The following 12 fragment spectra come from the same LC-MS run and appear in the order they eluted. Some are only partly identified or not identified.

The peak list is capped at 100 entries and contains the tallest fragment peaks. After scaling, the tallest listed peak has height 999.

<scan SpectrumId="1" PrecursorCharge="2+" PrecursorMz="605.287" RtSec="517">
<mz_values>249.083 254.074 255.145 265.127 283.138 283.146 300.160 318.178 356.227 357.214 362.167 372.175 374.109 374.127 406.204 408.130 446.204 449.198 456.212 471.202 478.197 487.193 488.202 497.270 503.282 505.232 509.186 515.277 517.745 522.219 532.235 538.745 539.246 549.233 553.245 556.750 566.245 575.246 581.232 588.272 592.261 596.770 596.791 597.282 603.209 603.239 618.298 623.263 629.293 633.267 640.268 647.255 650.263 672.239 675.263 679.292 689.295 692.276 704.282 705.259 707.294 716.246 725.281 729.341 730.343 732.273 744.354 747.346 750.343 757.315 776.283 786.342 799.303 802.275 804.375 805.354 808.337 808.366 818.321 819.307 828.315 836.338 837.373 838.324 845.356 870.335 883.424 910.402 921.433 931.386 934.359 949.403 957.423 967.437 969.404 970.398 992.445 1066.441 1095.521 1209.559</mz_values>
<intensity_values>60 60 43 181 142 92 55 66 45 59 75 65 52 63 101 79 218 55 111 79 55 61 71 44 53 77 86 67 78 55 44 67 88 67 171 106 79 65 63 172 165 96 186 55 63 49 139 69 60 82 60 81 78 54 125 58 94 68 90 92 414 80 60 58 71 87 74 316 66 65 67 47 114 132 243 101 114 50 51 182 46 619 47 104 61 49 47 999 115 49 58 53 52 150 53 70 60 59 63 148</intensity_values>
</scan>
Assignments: b2-NH3 283.14, b2 300.16, y3-H2O 356.23, y3-NH3 357.21, b3-NH3 446.20, y4 503.28, b8^2 532.24, b4-NH3 575.25, b4 592.26, p-NH3^2 596.77, y5 618.30, b5-H2O 689.30, b5 707.29, y6-H2O 729.34, y6 747.35, a6 808.34, b6-H2O 818.32, b6-NH3 819.31, b6 836.34, y7 910.40, b7 949.40, p 1209.56
Ranked matches:
* [Carbamidomethyl]-NKYEDEINK (45%)
* NK[Carbamidomethyl]YEDEINK (30%)
* anything else (25%)
Neutral mass: 1208.559 Da

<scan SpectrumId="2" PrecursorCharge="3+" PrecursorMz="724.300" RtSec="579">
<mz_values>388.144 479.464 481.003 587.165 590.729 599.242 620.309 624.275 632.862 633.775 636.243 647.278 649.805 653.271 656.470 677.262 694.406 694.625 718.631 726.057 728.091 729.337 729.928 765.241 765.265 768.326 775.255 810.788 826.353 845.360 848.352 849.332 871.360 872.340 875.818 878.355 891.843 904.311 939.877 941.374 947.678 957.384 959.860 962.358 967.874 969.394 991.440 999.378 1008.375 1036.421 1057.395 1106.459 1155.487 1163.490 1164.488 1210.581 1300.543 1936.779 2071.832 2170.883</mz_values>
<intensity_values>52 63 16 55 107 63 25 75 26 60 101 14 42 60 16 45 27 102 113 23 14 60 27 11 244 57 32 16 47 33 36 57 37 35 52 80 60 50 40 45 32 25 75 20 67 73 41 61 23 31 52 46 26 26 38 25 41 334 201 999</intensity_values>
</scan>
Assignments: y3-NH3 388.14, b9^2 590.73, y5 636.24, b10^2 647.28, p-NH3^3 718.63, y6 765.27, b12^2 768.33, b13^2 848.35, b6 871.36, y7 878.36, b15^2 941.37, y15^2 967.87, y8 991.44, y16^2 1036.42, y9 1106.46, y10 1163.49, y11 1300.54, y16 2071.83, p 2170.88
Ranked matches:
* VHKE[Carbamidomethyl]C[Carbamidomethyl]C[Carbamidomethyl]HGDLLEC[Carbamidomethyl]ADDR (30%)
* VHK[Carbamidomethyl]EC[Carbamidomethyl]C[Carbamidomethyl]HGDLLEC[Carbamidomethyl]ADDR (30%)
* VH[Carbamidomethyl]KEC[Carbamidomethyl]C[Carbamidomethyl]HGDLLEC[Carbamidomethyl]ADDR (10%)
* [Carbamidomethyl]-VHKEC[Carbamidomethyl]C[Carbamidomethyl]HGDLLEC[Carbamidomethyl]ADDR (5%)
* anything else (25%)
Neutral mass: 2169.878 Da

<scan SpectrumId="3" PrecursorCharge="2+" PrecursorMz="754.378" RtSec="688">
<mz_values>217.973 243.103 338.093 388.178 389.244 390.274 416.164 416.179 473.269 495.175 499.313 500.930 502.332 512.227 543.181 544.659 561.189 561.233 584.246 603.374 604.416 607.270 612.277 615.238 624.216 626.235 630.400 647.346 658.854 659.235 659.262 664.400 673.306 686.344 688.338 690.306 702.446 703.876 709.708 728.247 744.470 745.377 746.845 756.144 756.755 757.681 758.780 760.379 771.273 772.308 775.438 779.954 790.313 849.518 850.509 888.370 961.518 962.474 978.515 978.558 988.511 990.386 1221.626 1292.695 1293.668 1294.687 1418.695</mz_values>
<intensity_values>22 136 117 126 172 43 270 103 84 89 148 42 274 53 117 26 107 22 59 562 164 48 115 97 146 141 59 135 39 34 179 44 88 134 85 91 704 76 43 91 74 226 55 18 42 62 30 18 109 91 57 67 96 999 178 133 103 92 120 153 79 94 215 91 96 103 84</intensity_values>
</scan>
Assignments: y2 389.24, b4 416.18, y3 502.33, y4 603.37, b6 659.26, y5 702.45, y11^2 703.88, p-H2O^2 745.38, y6 849.52, b8-NH3 888.37, y7-NH3 961.52, y7 978.56, y9 1221.63, y10 1292.70
Ranked matches:
* TNAENEFVTIK[Glutaryl]K (75%)
* TNAENEFVTIKK[Glutaryl] (15%)
Neutral mass: 1506.741 Da

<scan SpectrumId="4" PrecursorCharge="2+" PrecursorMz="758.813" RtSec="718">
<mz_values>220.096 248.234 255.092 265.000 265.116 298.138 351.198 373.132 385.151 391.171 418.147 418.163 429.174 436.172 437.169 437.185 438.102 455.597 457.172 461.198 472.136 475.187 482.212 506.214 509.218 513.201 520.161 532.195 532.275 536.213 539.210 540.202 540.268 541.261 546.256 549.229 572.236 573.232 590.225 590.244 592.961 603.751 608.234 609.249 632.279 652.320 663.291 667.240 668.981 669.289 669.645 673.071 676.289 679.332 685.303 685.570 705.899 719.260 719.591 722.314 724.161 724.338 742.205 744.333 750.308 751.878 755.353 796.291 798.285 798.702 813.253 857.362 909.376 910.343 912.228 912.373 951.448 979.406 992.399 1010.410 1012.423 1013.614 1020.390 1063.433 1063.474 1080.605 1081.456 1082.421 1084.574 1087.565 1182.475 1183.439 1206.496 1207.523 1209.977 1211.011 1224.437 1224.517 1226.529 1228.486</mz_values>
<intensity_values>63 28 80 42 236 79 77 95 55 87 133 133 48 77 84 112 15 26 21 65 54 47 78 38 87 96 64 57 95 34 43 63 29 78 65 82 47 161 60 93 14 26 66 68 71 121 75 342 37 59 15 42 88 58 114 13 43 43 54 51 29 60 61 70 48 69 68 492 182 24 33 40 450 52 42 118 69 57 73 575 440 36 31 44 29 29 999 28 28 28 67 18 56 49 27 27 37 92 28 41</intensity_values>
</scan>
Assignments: a2 265.12, b3-H2O 418.16, b3 436.17, b5-H2O 590.24, y10-H2O^2 603.75, y5 667.24, p-NH3^2 750.31, y6 796.29, y7 909.38, b8 979.41, y8-H2O 992.40, y8 1010.41, y9-H2O 1063.43, y9 1081.46, y10-H2O 1206.50, y10 1224.52
Ranked matches:
* EYE[Methyl]ATLEEC[Carbamidomethyl]C[Carbamidomethyl]AK (90%)
Organism: Bos taurus; Neutral mass: 1515.611 Da

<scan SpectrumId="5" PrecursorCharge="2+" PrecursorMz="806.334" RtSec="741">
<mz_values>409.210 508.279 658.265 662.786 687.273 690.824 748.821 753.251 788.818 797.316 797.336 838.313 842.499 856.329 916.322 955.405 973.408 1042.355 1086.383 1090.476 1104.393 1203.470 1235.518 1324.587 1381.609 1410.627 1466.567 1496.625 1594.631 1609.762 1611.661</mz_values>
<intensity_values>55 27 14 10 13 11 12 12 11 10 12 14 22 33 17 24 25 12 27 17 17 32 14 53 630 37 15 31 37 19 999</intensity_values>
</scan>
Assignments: y3 409.21, y4 508.28, y11^2 662.79, y12^2 748.82, b6 753.25, p-H2O^2 797.34, b7 916.32, b9-H2O 1086.38, y9 1090.48, b9 1104.39, b10 1203.47, y11 1324.59, y12 1496.63, p 1611.66
Ranked matches:
* DD[Carbamidomethyl]PHAC[Carbamidomethyl]YSTVFDK (35%)
* anything else (65%)
Neutral mass: 1610.653 Da

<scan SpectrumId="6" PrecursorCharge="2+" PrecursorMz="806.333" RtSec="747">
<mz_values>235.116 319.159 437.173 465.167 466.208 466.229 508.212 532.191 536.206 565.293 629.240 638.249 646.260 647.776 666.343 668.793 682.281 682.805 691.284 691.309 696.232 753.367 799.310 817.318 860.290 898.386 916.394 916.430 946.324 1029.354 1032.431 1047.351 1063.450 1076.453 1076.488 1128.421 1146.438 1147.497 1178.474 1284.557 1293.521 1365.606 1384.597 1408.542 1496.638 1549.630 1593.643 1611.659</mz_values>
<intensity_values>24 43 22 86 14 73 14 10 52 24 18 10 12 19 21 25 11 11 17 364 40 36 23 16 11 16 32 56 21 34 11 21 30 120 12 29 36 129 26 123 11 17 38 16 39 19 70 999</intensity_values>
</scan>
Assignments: int. PH 235.12, y2 319.16, a4 437.17, b4 465.17, y3 466.23, a5 508.21, int. HAC[Carbamidomethyl]Y 532.19, b5 536.21, y4 565.29, b11-H2O^2 638.25, y5 666.34, y11-NH3^2 682.81, y11^2 691.31, b6 696.23, y6 753.37, y7 916.43, b8 946.32, b9-H2O 1029.35, y8 1076.49, b10-H2O 1128.42, b10 1146.44, y9 1147.50, y10 1284.56, b11 1293.52, y12 1496.64, p 1611.66
Ranked matches:
* DDPHAC[Carbamidomethyl]YSTVFD[Carbamidomethyl]K (45%)
* DDPHAC[Carbamidomethyl]YSTVFDK[Carbamidomethyl] (30%)
* anything else (25%)
Neutral mass: 1610.651 Da

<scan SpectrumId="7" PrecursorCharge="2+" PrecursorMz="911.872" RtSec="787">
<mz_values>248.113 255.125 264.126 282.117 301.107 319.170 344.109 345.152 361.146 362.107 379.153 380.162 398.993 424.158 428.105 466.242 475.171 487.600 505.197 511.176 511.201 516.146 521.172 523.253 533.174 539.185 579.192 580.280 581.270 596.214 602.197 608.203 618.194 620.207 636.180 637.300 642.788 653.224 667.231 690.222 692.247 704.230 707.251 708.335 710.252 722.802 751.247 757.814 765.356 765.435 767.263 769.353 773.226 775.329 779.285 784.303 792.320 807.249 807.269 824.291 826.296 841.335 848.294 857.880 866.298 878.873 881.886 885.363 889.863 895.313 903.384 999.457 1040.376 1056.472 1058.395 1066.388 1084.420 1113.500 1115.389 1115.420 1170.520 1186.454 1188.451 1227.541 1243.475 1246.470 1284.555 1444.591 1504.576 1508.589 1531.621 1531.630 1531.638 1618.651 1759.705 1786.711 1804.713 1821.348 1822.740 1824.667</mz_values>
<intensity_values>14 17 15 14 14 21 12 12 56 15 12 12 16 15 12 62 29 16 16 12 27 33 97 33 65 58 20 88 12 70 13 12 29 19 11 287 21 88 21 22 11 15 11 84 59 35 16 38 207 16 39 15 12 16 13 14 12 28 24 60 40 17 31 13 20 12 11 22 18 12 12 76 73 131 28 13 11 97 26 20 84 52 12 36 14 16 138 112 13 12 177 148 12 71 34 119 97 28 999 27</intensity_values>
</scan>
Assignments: y3 319.17, b3-H2O 361.15, int. SC[Carbamidomethyl]GG 362.11, b3 379.15, y4 466.24, b4-H2O 521.17, y5 523.25, b4 539.19, y6 580.28, b5 596.21, y7 637.30, y16^2 642.79, b6 653.22, b7-H2O 692.25, y8 708.34, b7 710.25, y17^2 722.80, y18-NH3^2 757.81, y9 765.36, b8 767.26, b9 824.29, y11 999.46, b11-H2O 1040.38, y12 1056.47, b11 1058.40, y13 1113.50, b12 1115.42, y14 1170.52, b13 1186.45, y15 1227.54, b14 1243.48, y16 1284.56, y17 1444.59, b17 1504.58, y18 1531.64, y19 1618.65, p 1822.74
Ranked matches:
* [Carbamidomethyl]-FSSC[Carbamidomethyl]GGGGGSFGAGGGFGSR (85%)
* anything else (15%)
Organism: Homo sapiens; Neutral mass: 1821.729 Da

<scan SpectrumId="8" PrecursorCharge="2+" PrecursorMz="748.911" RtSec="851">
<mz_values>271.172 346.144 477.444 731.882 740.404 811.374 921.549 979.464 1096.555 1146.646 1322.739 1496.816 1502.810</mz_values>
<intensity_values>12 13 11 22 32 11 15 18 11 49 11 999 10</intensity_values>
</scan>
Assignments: y2-NH3 271.17, p-NH3^2 740.40, b6 811.37, b8-H2O 979.46, b9 1096.56, y10 1146.65, b11 1322.74
Ranked matches:
* RH[Carbamidomethyl]PEYAVSVLLR (20%)
* [Carbamidomethyl]-RHPEYAVSVLLR (20%)
* anything else (60%)
Neutral mass: 1495.807 Da

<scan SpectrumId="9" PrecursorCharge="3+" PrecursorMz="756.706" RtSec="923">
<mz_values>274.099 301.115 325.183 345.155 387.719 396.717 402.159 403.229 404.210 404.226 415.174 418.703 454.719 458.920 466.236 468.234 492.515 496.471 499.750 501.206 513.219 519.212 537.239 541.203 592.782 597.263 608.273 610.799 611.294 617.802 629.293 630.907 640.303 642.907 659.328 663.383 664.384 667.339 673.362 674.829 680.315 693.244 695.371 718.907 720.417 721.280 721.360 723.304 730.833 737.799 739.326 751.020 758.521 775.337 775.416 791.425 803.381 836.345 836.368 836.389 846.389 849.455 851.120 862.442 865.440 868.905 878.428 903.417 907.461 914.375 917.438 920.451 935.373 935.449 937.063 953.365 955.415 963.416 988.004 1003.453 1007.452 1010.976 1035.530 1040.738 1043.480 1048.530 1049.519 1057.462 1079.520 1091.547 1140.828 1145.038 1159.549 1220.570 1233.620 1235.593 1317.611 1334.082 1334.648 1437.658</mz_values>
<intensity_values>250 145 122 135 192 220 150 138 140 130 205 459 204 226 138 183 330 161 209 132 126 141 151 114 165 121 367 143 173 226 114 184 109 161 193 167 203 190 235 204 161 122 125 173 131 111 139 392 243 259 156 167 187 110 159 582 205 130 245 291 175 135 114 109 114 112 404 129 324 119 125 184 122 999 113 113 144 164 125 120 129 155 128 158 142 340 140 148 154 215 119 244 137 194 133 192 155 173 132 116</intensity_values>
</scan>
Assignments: int. EGN 301.12, y4 403.23, b7^2 418.70, b8^2 468.23, b5 608.27, y11^2 610.80, b11^2 617.80, y6 663.38, y12^2 667.34, b12^2 674.83, b6 721.36, b13-NH3^2 730.83, b14^2 803.38, b7 836.39, a8 907.46, b8-H2O 917.44, b8 935.45, b9 1048.53, y19^2 1049.52, y10 1091.55, y11 1220.57
Ranked matches:
* [Carbamidomethyl]-LGEHNIDVLEGNEQFINAAK (45%)
* LGEH[Carbamidomethyl]NIDVLEGNEQFINAAK (20%)
* LGE[Carbamidomethyl]HNIDVLEGNEQFINAAK (10%)
* anything else (25%)
Neutral mass: 2267.096 Da

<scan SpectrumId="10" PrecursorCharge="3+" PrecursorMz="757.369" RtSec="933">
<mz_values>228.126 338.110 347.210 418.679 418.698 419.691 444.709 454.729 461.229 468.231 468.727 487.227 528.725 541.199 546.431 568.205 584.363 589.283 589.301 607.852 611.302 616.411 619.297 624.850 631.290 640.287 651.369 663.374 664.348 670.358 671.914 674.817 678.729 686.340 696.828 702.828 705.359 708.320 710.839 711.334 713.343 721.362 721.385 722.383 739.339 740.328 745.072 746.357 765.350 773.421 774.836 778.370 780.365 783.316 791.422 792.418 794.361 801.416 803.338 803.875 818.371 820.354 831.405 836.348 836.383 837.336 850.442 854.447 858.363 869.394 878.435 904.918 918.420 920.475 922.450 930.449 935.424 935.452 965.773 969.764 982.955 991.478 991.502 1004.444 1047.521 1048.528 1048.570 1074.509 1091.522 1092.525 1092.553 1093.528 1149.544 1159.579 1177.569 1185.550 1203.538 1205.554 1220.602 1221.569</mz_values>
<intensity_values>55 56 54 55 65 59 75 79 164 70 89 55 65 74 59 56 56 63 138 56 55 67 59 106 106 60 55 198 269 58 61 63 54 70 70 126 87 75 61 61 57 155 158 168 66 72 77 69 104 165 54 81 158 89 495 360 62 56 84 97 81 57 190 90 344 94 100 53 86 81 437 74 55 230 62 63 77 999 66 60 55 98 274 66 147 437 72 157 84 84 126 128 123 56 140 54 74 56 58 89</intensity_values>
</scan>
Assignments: b7^2 418.70, b8^2 468.23, b10^2 589.30, y6-NH3 705.36, b13^2 710.84, b13^2 isotope 711.33, b6 721.36, y6 722.38, b7-H2O 818.37, b7 836.38, y7 850.44, b8-NH3 918.42, b8 935.45, b9 1048.53, y10 1093.53, b10-H2O 1159.58, b10 1177.57, y11-NH3 1205.55
Ranked matches:
* LGEH[Carbamidomethyl]NIDVLEGGEQFIDAEK (20%)
* LGE[Carbamidomethyl]HNIDVLEGGEQFIDAEK (10%)
* [Carbamidomethyl]-LGEHNIDVLEGGEQFIDAEK (5%)
* anything else (65%)
Neutral mass: 2269.085 Da

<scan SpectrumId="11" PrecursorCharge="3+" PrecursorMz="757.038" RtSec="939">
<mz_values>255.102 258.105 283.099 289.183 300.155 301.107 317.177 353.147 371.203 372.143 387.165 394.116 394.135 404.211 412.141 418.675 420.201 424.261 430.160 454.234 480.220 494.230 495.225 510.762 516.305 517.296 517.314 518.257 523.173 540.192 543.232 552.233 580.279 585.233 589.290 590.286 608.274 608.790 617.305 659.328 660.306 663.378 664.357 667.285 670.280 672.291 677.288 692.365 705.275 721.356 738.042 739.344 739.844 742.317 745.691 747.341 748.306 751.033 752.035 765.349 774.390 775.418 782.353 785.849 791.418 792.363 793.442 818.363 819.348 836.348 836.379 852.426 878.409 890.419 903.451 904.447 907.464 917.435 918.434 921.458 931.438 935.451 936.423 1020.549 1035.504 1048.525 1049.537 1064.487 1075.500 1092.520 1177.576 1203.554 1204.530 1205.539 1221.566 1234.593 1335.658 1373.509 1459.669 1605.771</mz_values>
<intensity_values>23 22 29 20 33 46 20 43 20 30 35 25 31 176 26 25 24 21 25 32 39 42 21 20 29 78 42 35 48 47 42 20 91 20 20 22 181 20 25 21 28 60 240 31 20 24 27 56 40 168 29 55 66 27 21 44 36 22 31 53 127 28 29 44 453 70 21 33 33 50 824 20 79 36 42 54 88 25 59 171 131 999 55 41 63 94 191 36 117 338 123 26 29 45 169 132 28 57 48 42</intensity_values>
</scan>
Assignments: b4 494.23, b10-NH3^2 580.28, b5 608.27, b11-NH3^2 608.79, b11^2 617.31, y12-H2O^2 659.33, b6 721.36, p-H2O^3 751.03, b7-NH3 818.36, y8-H2O 904.45, b8-NH3 917.44, y10-H2O 1075.50, y11-H2O 1204.53, y11-NH3 1205.54, y12 1335.66, b13-NH3 1459.67
Ranked matches:
* [Carbamidomethyl]-LGEHNINVLEGNEQFVNSAK (30%)
* LGEH[Carbamidomethyl]NINVLEGNEQFVNSAK (5%)
* anything else (65%)
Neutral mass: 2268.092 Da

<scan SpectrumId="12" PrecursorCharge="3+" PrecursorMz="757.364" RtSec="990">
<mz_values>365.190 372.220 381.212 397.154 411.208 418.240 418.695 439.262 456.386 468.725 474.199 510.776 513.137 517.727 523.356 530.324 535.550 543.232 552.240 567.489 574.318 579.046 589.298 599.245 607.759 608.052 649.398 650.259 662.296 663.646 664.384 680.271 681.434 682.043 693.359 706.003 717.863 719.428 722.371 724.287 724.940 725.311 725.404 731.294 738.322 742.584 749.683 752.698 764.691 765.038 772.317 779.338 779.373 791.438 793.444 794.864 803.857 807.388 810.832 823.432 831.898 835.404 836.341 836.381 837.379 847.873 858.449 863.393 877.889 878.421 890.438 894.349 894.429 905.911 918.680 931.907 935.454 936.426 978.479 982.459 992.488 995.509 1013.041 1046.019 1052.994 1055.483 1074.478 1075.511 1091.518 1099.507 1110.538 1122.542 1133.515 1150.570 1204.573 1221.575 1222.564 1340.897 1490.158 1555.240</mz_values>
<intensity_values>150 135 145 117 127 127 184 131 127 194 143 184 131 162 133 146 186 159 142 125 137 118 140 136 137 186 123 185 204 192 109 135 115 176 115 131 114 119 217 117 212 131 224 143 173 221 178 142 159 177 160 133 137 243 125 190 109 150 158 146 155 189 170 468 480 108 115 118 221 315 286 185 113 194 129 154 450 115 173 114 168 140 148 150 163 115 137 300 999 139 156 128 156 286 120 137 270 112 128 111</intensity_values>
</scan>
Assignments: b7^2 418.70, b10^2 589.30, y13^2 717.86, y6 722.37, y15^2 831.90, b7 836.38, b7 isotope 837.38, b8 935.45, y10-H2O 1075.51, y11 1222.56
Ranked matches:
* [Carbamidomethyl]-LGEHNIDVLEGGEQFIDAEK (15%)
* LGEH[Carbamidomethyl]NIDVLEGGEQFIDAEK (10%)
* LGE[Carbamidomethyl]HNIDVLEGGEQFIDAEK (5%)
* LGEHNID[Carbamidomethyl]VLEGGEQFIDAEK (5%)
* anything else (65%)
Neutral mass: 2269.070 Da

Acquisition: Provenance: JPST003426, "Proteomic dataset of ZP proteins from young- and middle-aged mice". The sample was sourced from Mus musculus. Zona pellucida isolated from MII oocytes. Recorded for this sample: material: zona pellucida from MII oocytes. Proteins were subjected to digestion with trypsin.